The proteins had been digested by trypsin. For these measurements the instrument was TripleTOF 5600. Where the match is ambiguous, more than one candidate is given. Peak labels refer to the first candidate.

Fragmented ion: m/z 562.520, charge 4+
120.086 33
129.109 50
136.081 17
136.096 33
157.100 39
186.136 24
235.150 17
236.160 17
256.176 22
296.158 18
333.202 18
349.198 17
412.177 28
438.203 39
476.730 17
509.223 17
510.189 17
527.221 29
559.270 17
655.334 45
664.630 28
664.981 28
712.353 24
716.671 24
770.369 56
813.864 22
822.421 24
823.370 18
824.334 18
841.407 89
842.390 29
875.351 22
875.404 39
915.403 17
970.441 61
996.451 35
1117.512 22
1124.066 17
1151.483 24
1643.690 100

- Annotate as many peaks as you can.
  m/z 333.202: y2
m/z 655.334: y5
m/z 770.369: y6
m/z 841.407: y7
m/z 970.441: y8
m/z 1117.512: y9
m/z 559.270: y9^2
m/z 1643.690: y14
m/z 996.451: y17^2
m/z 664.630: y17^3
m/z 716.671: y19^3
m/z 157.100: b2
m/z 256.176: b3
m/z 823.370: y7-H2O
m/z 476.730: y8-H2O^2
m/z 813.864: y14-NH3^2
m/z 509.223: int. NAHW
m/z 527.221: int. PANED

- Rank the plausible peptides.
    VGVYGKPANEDFEADNAHWK - 99%

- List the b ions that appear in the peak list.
  b2 and b3.

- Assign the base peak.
  m/z 1643.690 is y14: the last 14 residues (PANEDFEADNAHWK), charge 1+.